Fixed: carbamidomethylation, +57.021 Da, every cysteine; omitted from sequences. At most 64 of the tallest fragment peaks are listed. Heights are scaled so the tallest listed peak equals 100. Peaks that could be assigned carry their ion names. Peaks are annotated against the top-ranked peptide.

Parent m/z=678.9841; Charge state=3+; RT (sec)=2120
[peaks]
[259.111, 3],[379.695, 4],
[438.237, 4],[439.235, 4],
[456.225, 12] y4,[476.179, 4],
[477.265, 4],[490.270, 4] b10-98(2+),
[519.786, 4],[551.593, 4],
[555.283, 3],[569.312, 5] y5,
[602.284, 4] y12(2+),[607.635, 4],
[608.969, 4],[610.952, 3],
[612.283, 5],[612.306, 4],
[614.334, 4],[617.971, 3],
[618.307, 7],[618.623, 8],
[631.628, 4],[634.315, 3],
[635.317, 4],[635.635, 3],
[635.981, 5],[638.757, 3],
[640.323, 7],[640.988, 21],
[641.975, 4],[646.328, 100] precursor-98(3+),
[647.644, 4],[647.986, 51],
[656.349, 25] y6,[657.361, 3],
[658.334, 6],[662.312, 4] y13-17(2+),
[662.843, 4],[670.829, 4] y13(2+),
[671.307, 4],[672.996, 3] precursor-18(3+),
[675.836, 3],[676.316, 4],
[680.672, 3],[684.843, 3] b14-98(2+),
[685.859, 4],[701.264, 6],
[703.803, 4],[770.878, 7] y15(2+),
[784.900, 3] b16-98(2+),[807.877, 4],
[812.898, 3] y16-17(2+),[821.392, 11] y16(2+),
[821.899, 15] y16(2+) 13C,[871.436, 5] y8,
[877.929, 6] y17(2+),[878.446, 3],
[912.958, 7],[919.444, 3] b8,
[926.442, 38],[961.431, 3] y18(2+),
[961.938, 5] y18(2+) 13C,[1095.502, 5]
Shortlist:
- IS[Phospho]LTSLHSASSNTSLSGHR, probable
Modified residues: phosphorylation on S2; Matched intensity: 44%; Bond coverage: 11 of 18; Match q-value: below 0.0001; Protein: SH3KBP1-binding protein 1 (SHKBP1, Q8TBC3); Protein positions: 627-645

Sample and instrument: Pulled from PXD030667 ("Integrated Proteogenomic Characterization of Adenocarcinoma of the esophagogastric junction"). Species of origin: Homo sapiens. Proteolysis was carried out with trypsin. MS used: autoflex.